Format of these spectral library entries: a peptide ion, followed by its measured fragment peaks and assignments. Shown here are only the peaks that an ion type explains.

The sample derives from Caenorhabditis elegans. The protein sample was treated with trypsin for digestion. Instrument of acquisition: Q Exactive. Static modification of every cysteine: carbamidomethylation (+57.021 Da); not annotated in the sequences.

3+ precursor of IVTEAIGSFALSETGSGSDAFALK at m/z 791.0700
185.165 / 651 (a2+) | 201.124 / 80 (int(VT)) | 213.159 / 408 (b2+) | 217.082 / 96 (int(SE)) | 231.097 / 221 (int(TE)) |
260.196 / 89 (y2+) | 292.127 / 66 (int(GSF)) | 296.193 / 56 (b3-H2O+) | 302.134 / 330 (int(TEA)) | 331.233 / 232 (y3+) |
363.166 / 117 (int(GSFA)) | 401.203 / 99 (int(VTEA)) | 415.217 / 76 (int(TEAI)) | 443.247 / 77 (b4+) | 478.302 / 133 (y4+) |
496.277 / 112 (b5-H2O+) | 514.291 / 395 (b5+) | 518.264 / 71 (y11-H2O++) | 549.337 / 327 (y5+) | 609.360 / 94 (b6-H2O+) |
627.370 / 97 (b6+) | 664.364 / 130 (y6+) | 751.398 / 239 (y7+) | 808.426 / 444 (y8+) | 895.448 / 551 (y9+) |
900.469 / 89 (b9-H2O+) | 918.485 / 94 (b9+) | 952.468 / 999 (y10+) | 989.527 / 283 (b10+) | 1035.513 / 234 (y11-H2O+) |
1053.514 / 632 (y11+) | 1164.556 / 95 (y12-H2O+) | 1182.571 / 251 (y12+) | 1251.597 / 119 (y13-H2O+) | 1252.597 / 128 (y13-H2O+ 13C) |
1269.588 / 472 (y13+)
Match confidence: firm